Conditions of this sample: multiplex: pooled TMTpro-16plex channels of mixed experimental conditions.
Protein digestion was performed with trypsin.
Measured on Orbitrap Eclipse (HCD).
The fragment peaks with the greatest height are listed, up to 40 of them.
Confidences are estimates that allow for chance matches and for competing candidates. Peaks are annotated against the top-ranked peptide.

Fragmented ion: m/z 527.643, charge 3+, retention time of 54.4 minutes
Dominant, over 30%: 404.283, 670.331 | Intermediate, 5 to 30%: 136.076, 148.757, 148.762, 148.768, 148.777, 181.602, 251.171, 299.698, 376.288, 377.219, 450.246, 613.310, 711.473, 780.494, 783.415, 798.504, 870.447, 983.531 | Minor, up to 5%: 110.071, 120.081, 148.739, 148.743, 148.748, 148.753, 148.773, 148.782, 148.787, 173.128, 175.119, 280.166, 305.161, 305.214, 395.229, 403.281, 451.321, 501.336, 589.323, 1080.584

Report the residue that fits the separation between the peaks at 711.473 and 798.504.
The gap comes to 87.031. The residue that fits is serine (S), residue mass 87.032.

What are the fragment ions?
120.08 (imm F), 136.08 (imm Y), 175.12 (y_1), 305.16 (y_2-NH3), 305.21 (whole tag), 376.29 (a_1), 395.23 (int. PPLS), 404.28 (b_1), 450.25 (y_4), 501.34 (b_2), 589.32 (y_11 2+), 613.31 (y_5), 670.33 (y_6), 711.47 (b_4), 780.49 (b_5-H2O), 783.42 (y_7), 798.50 (b_5), 870.45 (y_8), 983.53 (y_9), 1080.58 (y_10)

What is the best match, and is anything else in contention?
(+304.21)-VPPLSLGYGAFR
Probability correct: 99%

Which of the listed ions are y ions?
y1, y4, y5, y6, y7, y8, y9, y10 and y11.

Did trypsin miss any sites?
It has none.